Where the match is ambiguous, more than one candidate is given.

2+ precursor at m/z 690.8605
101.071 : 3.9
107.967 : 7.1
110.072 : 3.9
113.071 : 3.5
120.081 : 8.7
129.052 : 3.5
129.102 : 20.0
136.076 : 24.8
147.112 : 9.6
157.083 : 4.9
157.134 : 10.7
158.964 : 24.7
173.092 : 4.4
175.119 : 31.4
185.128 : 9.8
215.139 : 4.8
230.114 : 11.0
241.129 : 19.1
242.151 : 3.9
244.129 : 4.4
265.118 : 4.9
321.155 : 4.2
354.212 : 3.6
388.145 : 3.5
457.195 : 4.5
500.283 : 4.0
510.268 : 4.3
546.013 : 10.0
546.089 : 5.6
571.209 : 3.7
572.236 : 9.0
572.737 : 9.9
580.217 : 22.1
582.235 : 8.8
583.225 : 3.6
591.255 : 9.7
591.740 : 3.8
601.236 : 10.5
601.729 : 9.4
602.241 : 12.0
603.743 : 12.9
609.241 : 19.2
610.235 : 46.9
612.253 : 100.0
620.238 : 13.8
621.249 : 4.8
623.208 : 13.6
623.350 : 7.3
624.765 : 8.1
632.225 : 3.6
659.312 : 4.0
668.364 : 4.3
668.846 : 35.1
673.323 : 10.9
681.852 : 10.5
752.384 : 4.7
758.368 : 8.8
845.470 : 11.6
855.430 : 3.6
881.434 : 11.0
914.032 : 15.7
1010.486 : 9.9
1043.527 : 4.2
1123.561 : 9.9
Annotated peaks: [(175.12, "y1 +R"), (510.27, "y4 +ATY"), (623.35, "y5 +I"), (881.43, "y7 +Q(deam)E"), (1010.49, "y8 +E"), (1123.56, "y9 +L"), (500.28, "b4"), (758.37, "b6 +Q(deam)E"), (1043.53, "b9 +IAT"), (321.16, "y2-NH3"), (241.13, "b2-NH3"), (354.21, "b3-NH3"), (681.85, "p-H2O++"), (136.08, "immonium Y")]
Candidates:
1. TRLEQ(deam)EIATYR (prob. 99%)
PTMs: deamidation on Q5; Calculated mass: 1379.7045 Da; Precursor error: +1.4 ppm; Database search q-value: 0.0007; Observed mass: 1379.706 Da; Residues whose order the peaks leave open: T1-R2, Q5-E6, A8-T9

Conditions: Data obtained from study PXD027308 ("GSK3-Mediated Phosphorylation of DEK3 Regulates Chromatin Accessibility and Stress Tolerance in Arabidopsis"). Sample from Arabidopsis thaliana. Sample conditions: material: seedling nuclei; time: 10 days old; genotype: DEK3-GFP wild type; treatment: GFP immunoprecipitation; extract: anti-GFP pull-down of cross-linked nuclear extract. Protein digestion was performed with trypsin. Fragmentation: HCD; instrument: Q Exactive.